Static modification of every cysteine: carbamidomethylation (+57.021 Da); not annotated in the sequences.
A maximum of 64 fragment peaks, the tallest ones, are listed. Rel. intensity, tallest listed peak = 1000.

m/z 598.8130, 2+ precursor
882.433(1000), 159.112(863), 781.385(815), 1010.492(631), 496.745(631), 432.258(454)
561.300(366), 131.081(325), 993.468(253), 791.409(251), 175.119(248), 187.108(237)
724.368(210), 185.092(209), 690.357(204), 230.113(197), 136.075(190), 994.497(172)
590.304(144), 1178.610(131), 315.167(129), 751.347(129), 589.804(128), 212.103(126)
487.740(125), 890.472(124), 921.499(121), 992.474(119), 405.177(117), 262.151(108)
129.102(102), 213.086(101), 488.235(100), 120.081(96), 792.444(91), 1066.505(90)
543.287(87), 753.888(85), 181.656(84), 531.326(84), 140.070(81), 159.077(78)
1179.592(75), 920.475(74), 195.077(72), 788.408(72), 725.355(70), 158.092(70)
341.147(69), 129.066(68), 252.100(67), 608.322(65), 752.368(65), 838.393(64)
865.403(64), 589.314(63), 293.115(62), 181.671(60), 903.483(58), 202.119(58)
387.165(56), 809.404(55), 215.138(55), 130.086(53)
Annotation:
* 120.081 = F immonium
* 136.075 = Y immonium
* 158.092 = y1-NH3
* 175.119 = y1
* 589.314 = b5
* 589.804 = precursor-H2O 2+
* 590.304 = precursor-NH3 2+
* 608.322 = y5
* 788.408 = b7
* 1066.505 = y9-NH3
Proposed sequence: IGFRDQAYAR
Probability: 90%
Also possible: none close
Elemental formula: C53H81N17O15
Precursor mass error: +1.4 ppm
Cleavages seen: 3 of 9
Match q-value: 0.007
Source protein: Possible protease IV SppA (Endopeptidase IV) (Signal peptide peptidase) (sppA, P95072)
Protein positions: 266-275
Organism: Mycobacterium tuberculosis
Observed mass: 1195.611 Da
Probable second peptide in the scan: SVQTGYEGLSR (2+), giving b2 187.108, y2 262.151, b3 315.167, y4 432.258, y5 561.300, y6 724.368, y7 781.385, y8 882.433, y9 1010.492

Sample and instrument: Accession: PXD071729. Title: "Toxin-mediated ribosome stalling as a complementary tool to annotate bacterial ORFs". Origin (species): Mycobacterium tuberculosis H37Rv. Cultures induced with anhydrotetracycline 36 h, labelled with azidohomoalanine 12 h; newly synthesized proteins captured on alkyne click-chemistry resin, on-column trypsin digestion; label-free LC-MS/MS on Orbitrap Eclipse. Protein cleavage by trypsin. The data come from Orbitrap Eclipse.